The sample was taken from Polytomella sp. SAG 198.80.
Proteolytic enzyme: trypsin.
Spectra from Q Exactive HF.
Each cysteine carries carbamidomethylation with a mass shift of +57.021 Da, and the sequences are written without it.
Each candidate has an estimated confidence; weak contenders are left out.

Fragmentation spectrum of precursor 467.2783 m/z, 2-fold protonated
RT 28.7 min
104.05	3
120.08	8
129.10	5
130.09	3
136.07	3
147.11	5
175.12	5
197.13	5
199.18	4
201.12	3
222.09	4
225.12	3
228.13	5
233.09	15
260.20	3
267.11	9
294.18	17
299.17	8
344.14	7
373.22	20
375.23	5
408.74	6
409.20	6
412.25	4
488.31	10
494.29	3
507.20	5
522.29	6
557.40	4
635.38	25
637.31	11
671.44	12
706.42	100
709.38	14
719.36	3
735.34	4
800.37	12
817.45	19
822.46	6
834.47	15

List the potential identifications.
VQAFLSIR
ID confidence: confident, 99%
Also possible: none close

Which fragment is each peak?
mz,ion
175.12,y(1)+
375.23,y(3)+
488.31,y(4)+
635.38,y(5)+
706.42,y(6)+
834.47,y(7)+
228.13,b(2)+
299.17,b(3)+
817.45,y(7)-NH3+
408.74,y(7)-H2O++
201.12,internal LS
120.08,imm F

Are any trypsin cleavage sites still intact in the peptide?
There are none.